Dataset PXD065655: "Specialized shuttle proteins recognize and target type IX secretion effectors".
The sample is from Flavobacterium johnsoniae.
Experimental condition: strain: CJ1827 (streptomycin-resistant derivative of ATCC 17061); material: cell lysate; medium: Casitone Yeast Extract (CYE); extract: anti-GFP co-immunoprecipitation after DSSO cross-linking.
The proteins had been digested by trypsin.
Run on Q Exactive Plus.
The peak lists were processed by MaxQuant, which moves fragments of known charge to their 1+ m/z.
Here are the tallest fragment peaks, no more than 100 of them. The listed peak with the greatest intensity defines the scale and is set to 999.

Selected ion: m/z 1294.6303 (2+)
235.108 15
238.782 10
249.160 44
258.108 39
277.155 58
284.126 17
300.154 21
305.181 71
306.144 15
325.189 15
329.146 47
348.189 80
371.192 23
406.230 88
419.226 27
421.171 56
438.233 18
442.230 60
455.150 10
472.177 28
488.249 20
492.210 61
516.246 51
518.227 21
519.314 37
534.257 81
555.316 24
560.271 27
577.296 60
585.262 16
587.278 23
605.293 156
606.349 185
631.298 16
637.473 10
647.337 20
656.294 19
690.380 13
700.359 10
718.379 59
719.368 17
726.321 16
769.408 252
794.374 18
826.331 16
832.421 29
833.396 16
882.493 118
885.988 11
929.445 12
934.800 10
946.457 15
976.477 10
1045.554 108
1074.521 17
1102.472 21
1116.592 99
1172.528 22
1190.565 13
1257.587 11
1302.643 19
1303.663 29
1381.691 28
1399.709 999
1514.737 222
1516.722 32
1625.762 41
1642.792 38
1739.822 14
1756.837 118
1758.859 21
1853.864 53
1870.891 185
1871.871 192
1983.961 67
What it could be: {"IYAADAINNQDPGEAYIYSLTGTK": "99%"}
Modifications: none | Molecular formula: C115H174N28O40 | Error: +0.7 ppm | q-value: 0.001 | Precursor neutral mass: 2587.246 Da | Order not fixed by the main ion series: I1-Y2, P12-E14, G22-K24
Fragment ions: {"y3": 305.181, "y4": 406.230, "y5": 519.314, "y6": 606.349, "y7": 769.408, "y8": 882.493, "y9": 1045.554, "y10": 1116.592, "y13": 1399.709, "y13^2": 700.359, "y14": 1514.737, "y15": 1642.792, "y16": 1756.837, "y17": 1870.891, "y18": 1983.961, "b2": 277.155, "b3": 348.189, "b4": 419.226, "b5": 534.257, "b6": 605.293, "b7": 718.379, "b8": 832.421, "b9": 946.457, "b10": 1074.521, "y13-H2O": 1381.691, "y15-NH3": 1625.762, "y16-NH3": 1739.822, "y17-NH3": 1853.864, "b5-H2O": 516.246, "b6-H2O": 587.278, "b11-NH3": 1172.528, "a2": 249.160, "a6": 577.296, "a7": 690.380, "int YA": 235.108, "int AAD": 258.108, "int PGE": 284.126, "int DAI": 300.154, "int YAA": 306.144, "int AADA": 329.146, "int ADAI": 371.192, "int YAAD": 421.171, "int NNQD": 472.177, "int PGEAY": 518.227}